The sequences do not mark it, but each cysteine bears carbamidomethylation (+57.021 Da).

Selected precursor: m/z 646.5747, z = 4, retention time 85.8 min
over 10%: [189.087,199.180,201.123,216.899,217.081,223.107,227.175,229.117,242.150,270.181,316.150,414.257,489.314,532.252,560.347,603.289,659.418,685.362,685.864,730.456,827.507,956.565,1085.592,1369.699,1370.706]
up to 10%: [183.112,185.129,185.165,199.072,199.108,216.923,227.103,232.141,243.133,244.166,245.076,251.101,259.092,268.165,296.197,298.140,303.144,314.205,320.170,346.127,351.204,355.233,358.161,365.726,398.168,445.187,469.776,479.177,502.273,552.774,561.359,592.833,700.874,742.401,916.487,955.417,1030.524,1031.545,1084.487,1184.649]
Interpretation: IISYFDTDEVSEVEEPAVASVKR, confident, 99%
PTMs: none | Formula: C114H179N27O41 | Calculated monoisotopic mass: 2582.2752 Da | Mass error: -2.1 ppm | Intensity explained: 69% | Bonds covered: 12 of 22 | Protein: Cell division protein SepF (sepF, Q8DVD7) | Residues: 10-32 | Measured neutral mass: 2582.270 Da
Fragment assignments: 827.507: y8; 414.257: y8^2+; 560.347: y5; 217.081: internal DT; 199.180: a2; 1085.592: y10; 956.565: y9; 201.123: internal IS; 229.117: internal EV; 223.107: internal SY-CO; 189.087: internal DT-CO; 659.418: y6; 242.150: internal AVA; 227.175: b2; 489.314: y4; 730.456: y7; 316.150: internal EVS; 259.092: internal EE; 358.161: internal EVE; 700.874: y13^2+; 592.833: y11^2+; 1184.649: y11; 245.076: internal DE; 1084.487: b9; 183.112: internal IS-H2O; 268.165: internal PAV; 314.205: b3; 251.101: internal SY; 227.103: internal EP; 298.140: internal EPA; 469.776: y9-H2O^2+; 199.072: internal DT-H2O; 398.168: internal SYF; 296.197: b3-H2O; 199.108: internal EP-CO; 479.177: internal FDTD; 365.726: y7^2+

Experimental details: Sample origin: Streptococcus mutans serotype C. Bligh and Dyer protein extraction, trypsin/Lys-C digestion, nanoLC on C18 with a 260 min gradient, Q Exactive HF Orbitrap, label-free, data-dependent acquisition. Sample details: material: cytoplasmic membrane; medium: Terleckyj defined medium; genotype: srtA deletion. The protein sample was treated with trypsin for digestion. The instrument used was Q Exactive HF.